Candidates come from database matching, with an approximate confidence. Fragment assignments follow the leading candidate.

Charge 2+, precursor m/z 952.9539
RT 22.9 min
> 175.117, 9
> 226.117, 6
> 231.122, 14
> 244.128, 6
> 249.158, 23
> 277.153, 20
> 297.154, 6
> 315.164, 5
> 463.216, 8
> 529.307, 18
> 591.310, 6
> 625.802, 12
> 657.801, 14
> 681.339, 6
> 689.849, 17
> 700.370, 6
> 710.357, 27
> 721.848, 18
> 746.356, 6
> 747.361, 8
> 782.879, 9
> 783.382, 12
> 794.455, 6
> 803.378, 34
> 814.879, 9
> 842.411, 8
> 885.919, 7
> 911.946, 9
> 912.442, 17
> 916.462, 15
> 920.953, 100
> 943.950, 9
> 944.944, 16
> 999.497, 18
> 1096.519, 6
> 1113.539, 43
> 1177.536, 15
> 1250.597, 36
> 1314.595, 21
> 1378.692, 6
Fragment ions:
175.117 → y1
244.128 → int. DK
249.158 → a2
277.153 → b2
315.164 → int. ADK
463.216 → b4
529.307 → y4
591.310 → b5
625.802 → y11-CH4SO²⁺
657.801 → y11²⁺
689.849 → y12-CH4SO²⁺
710.357 → b6-H2O
721.848 → y12²⁺
746.356 → y6
782.879 → y14-CH4SO²⁺
783.382 → y14-CH4SO²⁺ 13C
803.378 → y7
814.879 → y14²⁺
842.411 → b7
916.462 → y8
920.953 → prec-CH4SO²⁺
943.950 → prec-H2O²⁺
999.497 → y9-CH4SO
1113.539 → y10-CH4SO
1177.536 → y10
1250.597 → y11-CH4SO
1314.595 → y11
1378.692 → y12-CH4SO
Best match: YIADKHNM[Oxidation]LGGC[Carbamidomethyl]PKER (prob. 0.99)
Modifications: oxidation on M8 and carbamidomethylation on C12
Chemical formula: C80H129N25O25S2
Precursor mass error: -5.3 ppm
Intensity explained: 83%
Bonds covered: 10 of 15
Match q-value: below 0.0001
Organism: Schistosoma japonicum
Stretches of unproven order: Y1-I2, A3-D4, G11-C12, P13-E15

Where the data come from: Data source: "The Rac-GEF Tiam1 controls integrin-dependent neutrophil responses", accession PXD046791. The sample was obtained from Mus musculus. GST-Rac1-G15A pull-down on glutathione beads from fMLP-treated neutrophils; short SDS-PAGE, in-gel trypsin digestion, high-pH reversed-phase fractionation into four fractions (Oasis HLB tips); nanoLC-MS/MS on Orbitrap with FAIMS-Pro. Sample conditions: material: neutrophils; treatment: fMLP; bait GST-Rac1-G15A; extract: GST-Rac1-G15A pull-down, high-pH reversed-phase fractions. The protease used was trypsin. For these measurements the instrument was Orbitrap Fusion Lumos and fragmentation was done by HCD.